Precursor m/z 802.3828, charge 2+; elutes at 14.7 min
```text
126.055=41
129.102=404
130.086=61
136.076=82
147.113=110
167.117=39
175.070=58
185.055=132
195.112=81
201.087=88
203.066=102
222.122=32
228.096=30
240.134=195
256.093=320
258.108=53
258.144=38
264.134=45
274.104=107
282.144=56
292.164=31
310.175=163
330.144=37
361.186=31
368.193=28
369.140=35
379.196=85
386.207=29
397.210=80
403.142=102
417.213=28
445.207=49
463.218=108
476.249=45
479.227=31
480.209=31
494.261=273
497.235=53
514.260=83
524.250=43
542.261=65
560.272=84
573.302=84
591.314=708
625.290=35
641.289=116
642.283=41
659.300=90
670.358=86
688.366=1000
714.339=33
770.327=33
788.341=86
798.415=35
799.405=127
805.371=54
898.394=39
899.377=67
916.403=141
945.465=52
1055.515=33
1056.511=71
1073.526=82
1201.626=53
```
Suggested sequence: DSAEKQEQPPPSYK, near certain
Chemical formula: C69H106N18O26
Monoisotopic mass: 1602.7526 Da
Bonds covered: 12 of 13
Order not fixed by the main ion series: D1-S2
Annotation:
```text
126.055=41 unknown
129.102=404 y1-H2O
130.086=61 y1-NH3
136.076=82 imm(Y)
147.113=110 y1
167.117=39 int PP-CO
175.070=58 a2
185.055=132 b2-H2O
195.112=81 int PP
201.087=88 int AE
203.066=102 b2
222.122=32 unknown
228.096=30 unknown
240.134=195 int EK-H2O
256.093=320 b3-H2O
258.108=53 int QE
258.144=38 int EK
264.134=45 int PPS-H2O
274.104=107 b3
282.144=56 int PPS
292.164=31 y2-H2O
310.175=163 y2
330.144=37 unknown
361.186=31 unknown
368.193=28 unknown
369.140=35 unknown
379.196=85 y3-H2O
386.207=29 unknown
397.210=80 y3
403.142=102 b4
417.213=28 unknown
445.207=49 int PPSY
463.218=108 unknown
476.249=45 y4-H2O
479.227=31 unknown
480.209=31 unknown
494.261=273 y4
497.235=53 unknown
514.260=83 int KQEQ
524.250=43 unknown
542.261=65 int PPPSY
560.272=84 unknown
573.302=84 y5-H2O
591.314=708 y5
625.290=35 unknown
641.289=116 b6-H2O
642.283=41 unknown
659.300=90 b6
670.358=86 y6-H2O
688.366=1000 y6
714.339=33 unknown
770.327=33 b7-H2O
788.341=86 b7
798.415=35 y7-H2O
799.405=127 y7-NH3
805.371=54 unknown
898.394=39 b8-H2O
899.377=67 b8-NH3
916.403=141 b8
945.465=52 y8
1055.515=33 y9-H2O
1056.511=71 unknown
1073.526=82 y9
1201.626=53 y10
```

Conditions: Sample details: run type: standard. Precursors were fragmented using HCD. Material: synthetic peptides.